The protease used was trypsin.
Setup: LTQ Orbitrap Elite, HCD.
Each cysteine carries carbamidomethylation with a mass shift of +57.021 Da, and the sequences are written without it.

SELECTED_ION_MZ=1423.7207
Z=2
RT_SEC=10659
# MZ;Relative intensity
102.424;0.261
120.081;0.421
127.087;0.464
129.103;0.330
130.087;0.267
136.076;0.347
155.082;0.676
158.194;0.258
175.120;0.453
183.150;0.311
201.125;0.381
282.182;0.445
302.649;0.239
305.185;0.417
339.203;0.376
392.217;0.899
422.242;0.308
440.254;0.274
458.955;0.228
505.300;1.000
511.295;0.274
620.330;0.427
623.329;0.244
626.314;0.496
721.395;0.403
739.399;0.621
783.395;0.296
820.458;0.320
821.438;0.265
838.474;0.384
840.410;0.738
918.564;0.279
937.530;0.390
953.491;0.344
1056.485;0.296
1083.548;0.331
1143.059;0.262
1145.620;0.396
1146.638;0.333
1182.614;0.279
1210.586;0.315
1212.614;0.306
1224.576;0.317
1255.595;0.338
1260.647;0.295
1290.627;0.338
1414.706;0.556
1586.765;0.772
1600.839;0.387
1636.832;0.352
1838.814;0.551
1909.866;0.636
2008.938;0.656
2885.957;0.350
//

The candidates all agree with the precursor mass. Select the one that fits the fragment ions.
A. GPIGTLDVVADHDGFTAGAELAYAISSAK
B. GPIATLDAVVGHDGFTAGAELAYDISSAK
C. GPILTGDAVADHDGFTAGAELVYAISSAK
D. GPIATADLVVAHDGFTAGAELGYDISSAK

Which one? D, GPIATADLVVAHDGFTAGAELGYDISSAK. b and y ions matched to peaks: 6 for A, 14 for B, 7 for C and 22 for D.

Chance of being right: 0.99
Interpreted peaks: 505.300 y5; 392.217 y4; 1586.765 y16; 840.410 y8; 155.082 b2; 2008.938 y20; 1909.866 y19; 739.399 b8; 1414.706 precursor-H2O^2; 626.314 b7; 127.087 a2; 282.182 int. PIA; 620.330 y6; 120.081 imm(F); 305.185 y3; 721.395 b8-H2O; 1145.620 b12; 937.530 b10; 838.474 b9; 201.125 y2-NH3; 339.203 b4; 1636.832 b17; 136.076 imm(Y); 953.491 y9; 129.103 y1-H2O; 820.458 b9-H2O; 1210.586 y12; 422.242 b5-H2O; 783.395 y7; 1260.647 b13; 440.254 b5; 511.295 b6; 130.087 y1-NH3